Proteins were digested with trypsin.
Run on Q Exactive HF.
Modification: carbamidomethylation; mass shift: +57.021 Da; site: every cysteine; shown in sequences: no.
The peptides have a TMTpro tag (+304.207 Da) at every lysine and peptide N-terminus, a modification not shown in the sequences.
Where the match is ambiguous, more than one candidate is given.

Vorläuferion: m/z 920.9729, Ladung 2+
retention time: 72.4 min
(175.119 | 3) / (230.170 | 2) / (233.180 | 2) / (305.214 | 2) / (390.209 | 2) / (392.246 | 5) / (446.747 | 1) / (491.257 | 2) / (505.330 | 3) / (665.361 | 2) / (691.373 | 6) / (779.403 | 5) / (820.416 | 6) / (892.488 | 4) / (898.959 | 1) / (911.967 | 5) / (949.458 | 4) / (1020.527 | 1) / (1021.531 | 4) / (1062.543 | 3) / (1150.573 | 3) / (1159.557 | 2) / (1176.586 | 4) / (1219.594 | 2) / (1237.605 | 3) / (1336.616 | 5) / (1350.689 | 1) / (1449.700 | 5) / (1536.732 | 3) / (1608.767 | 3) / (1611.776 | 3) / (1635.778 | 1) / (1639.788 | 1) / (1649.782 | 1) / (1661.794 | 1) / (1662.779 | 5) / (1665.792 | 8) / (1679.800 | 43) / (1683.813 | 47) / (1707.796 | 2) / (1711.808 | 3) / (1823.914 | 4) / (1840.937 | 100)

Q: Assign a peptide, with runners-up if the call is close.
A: SLCNLEESITSAGR, probability 99%

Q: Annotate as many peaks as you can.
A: 1840.937 (parent), 691.373 (y7), 820.416 (y8), 1336.616 (y12), 911.967 (parent-H2O²⁺), 392.246 (b1), 1449.700 (y13), 779.403 (b4), 1021.531 (b6), 1176.586 (y11), 949.458 (y9), 892.488 (b5), 1150.573 (b7), 1237.605 (b8), 1062.543 (y10), 175.119 (y1), 505.330 (b2), 665.361 (b3), 491.257 (y5), 305.214 (whole tag), 390.209 (y4), 1159.557 (y11-NH3), 1219.594 (b8-H2O), 1350.689 (b9)

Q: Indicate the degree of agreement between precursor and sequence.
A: With a calculated m/z of 920.9733, the error comes to -0.5 ppm.